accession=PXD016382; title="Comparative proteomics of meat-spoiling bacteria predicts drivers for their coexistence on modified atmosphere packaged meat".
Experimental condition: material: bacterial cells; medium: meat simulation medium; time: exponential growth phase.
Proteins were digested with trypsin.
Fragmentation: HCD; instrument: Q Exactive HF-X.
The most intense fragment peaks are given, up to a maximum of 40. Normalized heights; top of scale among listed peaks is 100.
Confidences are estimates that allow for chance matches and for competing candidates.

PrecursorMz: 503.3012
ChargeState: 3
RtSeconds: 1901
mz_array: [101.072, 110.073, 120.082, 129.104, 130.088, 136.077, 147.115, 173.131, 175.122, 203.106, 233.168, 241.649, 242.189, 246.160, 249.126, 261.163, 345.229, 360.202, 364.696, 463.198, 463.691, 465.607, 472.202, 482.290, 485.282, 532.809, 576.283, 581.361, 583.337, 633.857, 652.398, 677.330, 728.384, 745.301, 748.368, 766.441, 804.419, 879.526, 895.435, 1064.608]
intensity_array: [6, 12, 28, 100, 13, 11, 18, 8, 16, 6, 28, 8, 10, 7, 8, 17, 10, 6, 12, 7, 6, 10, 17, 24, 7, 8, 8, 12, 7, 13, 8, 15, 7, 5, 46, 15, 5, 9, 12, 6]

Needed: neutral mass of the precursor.
It is 1506.882 Da, since (m/z − 1.00728) × 3 gives that value.

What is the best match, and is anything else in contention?
1) IKTTGQLNAVHVAR: 99%

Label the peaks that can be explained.
| m/z | ion |
|---|---|
| 482.290 | y4 |
| 175.122 | y1 |
| 766.441 | y7 |
| 633.857 | y12 2+ |
| 110.073 | H immonium |
| 581.361 | y5 |
| 465.607 | y13 3+ |
| 345.229 | y3 |
| 242.189 | b2 |
| 879.526 | y8 |
| 652.398 | y6 |
| 241.649 | y4 2+ |
| 532.809 | y10 2+ |
| 583.337 | y11 2+ |
| 246.160 | y2 |
| 1064.608 | y10 |
| 101.072 | Q immonium |